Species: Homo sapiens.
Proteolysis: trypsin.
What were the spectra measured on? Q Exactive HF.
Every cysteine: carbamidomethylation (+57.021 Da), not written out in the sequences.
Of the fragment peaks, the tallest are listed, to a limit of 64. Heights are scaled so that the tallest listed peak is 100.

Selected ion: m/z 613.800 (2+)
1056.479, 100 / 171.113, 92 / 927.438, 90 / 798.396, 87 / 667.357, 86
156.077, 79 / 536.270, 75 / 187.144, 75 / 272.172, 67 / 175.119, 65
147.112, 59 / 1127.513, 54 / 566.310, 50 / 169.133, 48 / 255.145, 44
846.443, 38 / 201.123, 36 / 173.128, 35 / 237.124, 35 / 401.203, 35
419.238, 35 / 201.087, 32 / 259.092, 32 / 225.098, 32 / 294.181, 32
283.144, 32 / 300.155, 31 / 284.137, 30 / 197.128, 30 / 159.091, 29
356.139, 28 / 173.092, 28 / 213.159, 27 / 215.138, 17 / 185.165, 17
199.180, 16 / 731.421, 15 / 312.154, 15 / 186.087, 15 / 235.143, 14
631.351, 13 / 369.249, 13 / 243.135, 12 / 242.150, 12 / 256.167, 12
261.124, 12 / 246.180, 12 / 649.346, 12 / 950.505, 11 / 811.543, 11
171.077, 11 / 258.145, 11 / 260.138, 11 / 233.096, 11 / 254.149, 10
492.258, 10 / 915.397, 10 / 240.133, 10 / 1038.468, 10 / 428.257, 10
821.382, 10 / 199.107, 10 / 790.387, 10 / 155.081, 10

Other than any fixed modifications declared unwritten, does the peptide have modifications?
The answer is no.

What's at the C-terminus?
R (arginine).

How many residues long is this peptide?
Number of residues: 10.

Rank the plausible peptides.
1. VAEEMTFFPR | 99%

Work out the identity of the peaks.
mz,ion
171.113,b2
173.092,internal-AE-CO
175.119,y1
201.087,internal-AE
233.096,internal-MT
255.145,y2-NH3
259.092,internal-EE
272.172,y2
300.155,b3
419.238,y3
566.310,y4
649.346,y5-H2O
667.357,y5
798.396,y6
927.438,y7
1038.468,y8-H2O
1056.479,y8
1127.513,y9

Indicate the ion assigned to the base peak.
m/z 1056.479 is assigned as y8, that is, the last 8 residues (EEMTFFPR), charge 1+.

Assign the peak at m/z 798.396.
m/z 798.396 is identified as y6, representing the last 6 residues (MTFFPR), charge 1+.

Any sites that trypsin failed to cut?
Count: 0.

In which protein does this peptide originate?
Torsin-1B (TOR1B, O14657), residues 307 to 316.